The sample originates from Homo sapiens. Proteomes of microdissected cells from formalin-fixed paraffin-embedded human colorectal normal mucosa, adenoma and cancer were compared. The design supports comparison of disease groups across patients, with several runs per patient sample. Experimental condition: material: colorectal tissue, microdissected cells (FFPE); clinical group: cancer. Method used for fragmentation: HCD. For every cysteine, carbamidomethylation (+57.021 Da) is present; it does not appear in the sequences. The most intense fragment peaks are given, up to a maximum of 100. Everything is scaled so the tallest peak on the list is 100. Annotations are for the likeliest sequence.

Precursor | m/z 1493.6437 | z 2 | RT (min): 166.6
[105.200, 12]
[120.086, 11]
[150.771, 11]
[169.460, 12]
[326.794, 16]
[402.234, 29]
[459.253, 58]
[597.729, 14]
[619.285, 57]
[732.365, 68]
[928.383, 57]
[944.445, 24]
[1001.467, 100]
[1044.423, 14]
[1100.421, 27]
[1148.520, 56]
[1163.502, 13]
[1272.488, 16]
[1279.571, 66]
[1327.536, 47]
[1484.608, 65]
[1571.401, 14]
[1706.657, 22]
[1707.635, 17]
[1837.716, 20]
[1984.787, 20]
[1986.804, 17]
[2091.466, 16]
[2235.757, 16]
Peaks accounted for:
mz,ion
402.234,y4+
459.253,y5+
619.285,y6+
732.365,y7+
944.445,y9+
1001.467,y10+
1148.520,y11+
1279.571,y12+
1163.502,y21++
928.383,b8+
1100.421,b10+
1706.657,b15+
1837.716,b16+
1984.787,b17+
1484.608,parent-NH3++
Best hit: SLDQTDMHGDSEYNIMFGPDICGPGTK isolated at M+1
Probability: 0.90
Source protein: Calreticulin (CALR, P27797); Position in protein: 116-142; Protein's organism: Homo sapiens; Measured neutral mass: 2985.273 Da (M+1 peak); Stretches of unproven order: S1-D6, M7-H8, G9-D10, S11-I15, P19-D20, P24-K27